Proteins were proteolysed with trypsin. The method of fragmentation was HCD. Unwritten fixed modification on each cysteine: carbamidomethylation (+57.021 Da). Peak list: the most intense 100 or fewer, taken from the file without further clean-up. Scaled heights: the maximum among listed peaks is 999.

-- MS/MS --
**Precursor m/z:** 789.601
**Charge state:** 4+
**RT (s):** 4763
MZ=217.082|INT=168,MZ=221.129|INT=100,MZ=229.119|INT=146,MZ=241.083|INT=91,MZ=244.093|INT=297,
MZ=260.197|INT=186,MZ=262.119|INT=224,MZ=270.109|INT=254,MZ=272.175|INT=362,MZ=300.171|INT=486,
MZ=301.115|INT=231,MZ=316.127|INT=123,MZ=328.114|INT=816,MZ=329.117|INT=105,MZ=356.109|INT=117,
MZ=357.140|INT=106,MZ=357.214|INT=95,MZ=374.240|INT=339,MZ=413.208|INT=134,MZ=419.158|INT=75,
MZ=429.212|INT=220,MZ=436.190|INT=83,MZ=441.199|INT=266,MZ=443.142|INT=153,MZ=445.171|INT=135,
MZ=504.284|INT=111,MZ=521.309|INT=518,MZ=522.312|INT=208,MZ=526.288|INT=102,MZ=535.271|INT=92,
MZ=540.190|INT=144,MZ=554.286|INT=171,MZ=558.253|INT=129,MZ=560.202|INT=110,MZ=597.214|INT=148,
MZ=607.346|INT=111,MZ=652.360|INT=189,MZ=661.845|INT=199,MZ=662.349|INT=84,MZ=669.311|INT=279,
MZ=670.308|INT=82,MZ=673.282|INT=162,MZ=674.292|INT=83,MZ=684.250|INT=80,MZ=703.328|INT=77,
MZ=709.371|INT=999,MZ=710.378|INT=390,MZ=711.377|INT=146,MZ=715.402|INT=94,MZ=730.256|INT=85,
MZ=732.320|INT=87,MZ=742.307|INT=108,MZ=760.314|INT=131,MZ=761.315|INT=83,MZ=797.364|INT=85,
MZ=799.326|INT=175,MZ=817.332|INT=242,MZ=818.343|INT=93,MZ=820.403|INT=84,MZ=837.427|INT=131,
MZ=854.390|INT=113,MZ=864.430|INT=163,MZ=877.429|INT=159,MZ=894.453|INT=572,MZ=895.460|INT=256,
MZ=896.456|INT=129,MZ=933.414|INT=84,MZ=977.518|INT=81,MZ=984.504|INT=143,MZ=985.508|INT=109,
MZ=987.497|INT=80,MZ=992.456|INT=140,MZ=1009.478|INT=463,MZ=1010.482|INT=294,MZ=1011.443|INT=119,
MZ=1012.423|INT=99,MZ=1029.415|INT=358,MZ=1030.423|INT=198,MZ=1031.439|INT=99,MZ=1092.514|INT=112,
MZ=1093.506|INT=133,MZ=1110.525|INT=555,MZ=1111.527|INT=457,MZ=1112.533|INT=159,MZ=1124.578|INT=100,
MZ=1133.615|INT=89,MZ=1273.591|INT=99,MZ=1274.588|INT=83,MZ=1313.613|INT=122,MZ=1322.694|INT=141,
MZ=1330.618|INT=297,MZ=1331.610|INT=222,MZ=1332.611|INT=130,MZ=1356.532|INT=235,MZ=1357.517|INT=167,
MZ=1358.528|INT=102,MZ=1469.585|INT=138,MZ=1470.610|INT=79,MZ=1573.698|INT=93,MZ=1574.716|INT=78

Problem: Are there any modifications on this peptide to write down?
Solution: No.

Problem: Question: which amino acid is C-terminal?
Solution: Lysine, written K.

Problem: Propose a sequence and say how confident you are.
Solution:
  LWEEDSGPDPDDLLDQGYTDGQGMFNLK - 0.99

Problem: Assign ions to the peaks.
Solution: 260.197 y2, 374.240 y3, 521.309 y4, 652.360 y5, 709.371 y6, 837.427 y7, 894.453 y8, 1009.478 y9, 1110.525 y10, 1273.591 y11, 1330.618 y12, 1573.698 y14, 300.171 b2, 429.212 b3, 558.253 b4, 673.282 b5, 760.314 b6, 817.332 b7, 1029.415 b9, 1356.532 b12, 357.214 y3-NH3, 504.284 y4-NH3, 820.403 y7-NH3, 877.429 y8-NH3, 992.456 y9-NH3, 1092.514 y10-H2O, 1093.506 y10-NH3, 742.307 b6-H2O, 799.326 b7-H2O, 272.175 a2, 732.320 a6, 217.082 internal TD, 229.119 internal DL, 244.093 internal DQ, 262.119 internal FN, 270.109 internal GPD, 301.115 internal DQG, 316.127 internal WE, 328.114 internal DPD, 357.140 internal DSGP, 441.199 internal PDDL, 443.142 internal DPDD, 445.171 internal WEE, 554.286 internal PDDLL, 560.202 internal WEED, 669.311 internal PDDLLD, 329.117 internal DPD isotope, 522.312 y4 isotope, 670.308 internal PDDLLD isotope, 674.292 b5 isotope, 710.378 y6 isotope, 711.377 y6 2nd isotope, 761.315 b6 isotope, 895.460 y8 isotope, 896.456 y8 2nd isotope, 1010.482 y9 isotope, 1030.423 b9 isotope, 1111.527 y10 isotope, 1112.533 y10 2nd isotope, 1274.588 y11 isotope, 1331.610 y12 isotope, 1332.611 y12 2nd isotope
Probably mixed in: AWPTFITDIVDSSK (2+), giving 535.271 y5, 864.430 y8, 977.518 y9, 1124.578 y10, 1322.694 y12